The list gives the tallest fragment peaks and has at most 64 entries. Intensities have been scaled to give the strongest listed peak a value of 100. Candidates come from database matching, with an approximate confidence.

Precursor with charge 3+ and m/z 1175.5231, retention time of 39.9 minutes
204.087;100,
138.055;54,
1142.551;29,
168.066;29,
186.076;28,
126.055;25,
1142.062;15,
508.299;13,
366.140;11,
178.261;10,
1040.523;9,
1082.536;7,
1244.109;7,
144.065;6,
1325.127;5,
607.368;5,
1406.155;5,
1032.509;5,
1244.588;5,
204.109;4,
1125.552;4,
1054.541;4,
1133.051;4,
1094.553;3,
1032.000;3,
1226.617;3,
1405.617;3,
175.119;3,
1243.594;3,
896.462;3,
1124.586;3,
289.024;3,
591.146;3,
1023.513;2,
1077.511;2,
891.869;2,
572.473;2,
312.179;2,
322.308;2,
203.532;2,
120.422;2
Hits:
1) AGSPWINQTAGTSSDVPVHR, glycosylated (about 1445 Da of glycan, composition uncertain) - fairly high, 90%
Neutral mass: 3523.547 Da
Peak identities:
mz,ion
138.055,HexNAc fragment oxonium
144.065,HexNAc fragment oxonium
168.066,HexNAc-2H2O oxonium
175.119,y1
186.076,HexNAc-H2O oxonium
204.087,HexNAc oxonium
312.179,y2
366.140,HexHexNAc oxonium
508.299,y4
607.368,y5
896.462,y8
1040.523,Y0(2+)
1054.541,y10
1142.062,Y1(2+)
1226.617,y12
1243.594,Y2(2+)

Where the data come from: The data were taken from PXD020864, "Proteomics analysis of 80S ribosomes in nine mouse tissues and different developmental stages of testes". The sample was prepared from Mus musculus. Recorded for this sample: material: testis; time: adult; extract: 80S ribosome (monosome) proteins. For digestion, trypsin was used. Which instrument and fragmentation? Orbitrap Fusion Lumos and HCD.